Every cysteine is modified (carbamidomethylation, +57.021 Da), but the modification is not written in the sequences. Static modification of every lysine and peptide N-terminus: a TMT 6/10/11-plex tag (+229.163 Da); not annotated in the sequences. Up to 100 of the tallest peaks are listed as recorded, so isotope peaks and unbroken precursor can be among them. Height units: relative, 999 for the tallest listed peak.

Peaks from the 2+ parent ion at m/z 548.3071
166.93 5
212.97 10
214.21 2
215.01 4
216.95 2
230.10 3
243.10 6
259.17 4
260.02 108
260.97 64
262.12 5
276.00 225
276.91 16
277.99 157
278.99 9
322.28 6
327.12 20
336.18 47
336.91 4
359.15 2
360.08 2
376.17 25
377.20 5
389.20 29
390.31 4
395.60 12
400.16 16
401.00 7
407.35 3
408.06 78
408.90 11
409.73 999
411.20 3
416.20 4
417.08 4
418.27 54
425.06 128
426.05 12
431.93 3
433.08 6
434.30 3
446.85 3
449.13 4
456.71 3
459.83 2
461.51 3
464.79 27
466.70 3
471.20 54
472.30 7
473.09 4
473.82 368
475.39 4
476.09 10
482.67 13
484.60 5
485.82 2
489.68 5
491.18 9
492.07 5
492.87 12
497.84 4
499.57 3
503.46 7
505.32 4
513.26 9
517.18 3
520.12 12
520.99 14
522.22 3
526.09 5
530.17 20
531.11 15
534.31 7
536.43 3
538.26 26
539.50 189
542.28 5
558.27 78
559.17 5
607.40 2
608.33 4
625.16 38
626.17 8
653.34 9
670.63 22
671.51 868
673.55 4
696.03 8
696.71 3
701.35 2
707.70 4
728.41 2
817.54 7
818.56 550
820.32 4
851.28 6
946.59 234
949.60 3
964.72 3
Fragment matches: 277.99 y2+ +QM, 425.06 y3+ +F, 538.26 y4+ +L, 625.16 y5+ +S, 471.20 b3+ +GLA, 558.27 b4+ +S, 671.51 b5+ +L, 818.56 b6+ +F, 946.59 b7+ +Q, 260.02 y2-H2O+, 408.06 y3-NH3+, 530.17 a4+, 539.50 p-H2O++, 408.90 y3-NH3+ isotope, 426.05 y3+ isotope, 472.30 b3+ isotope, 559.17 b4+ isotope, 626.17 y5+ isotope
Top candidate: GLASLFQM (prob. 99%)
Error: -0.1 ppm | Explained intensity: 53% | Bond coverage: 5 of 7 | From protein: Microsomal triglyceride transfer protein large subunit (Mttp, O08601) | Location: 151-158

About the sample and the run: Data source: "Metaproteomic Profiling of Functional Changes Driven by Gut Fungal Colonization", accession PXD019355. This one is from Mus musculus. Sample details: material: jejunal tissue. Protease for the digest: trypsin. Setup: Orbitrap Fusion Lumos, CID. MS2 resolution: low (0.5 m/z tolerance).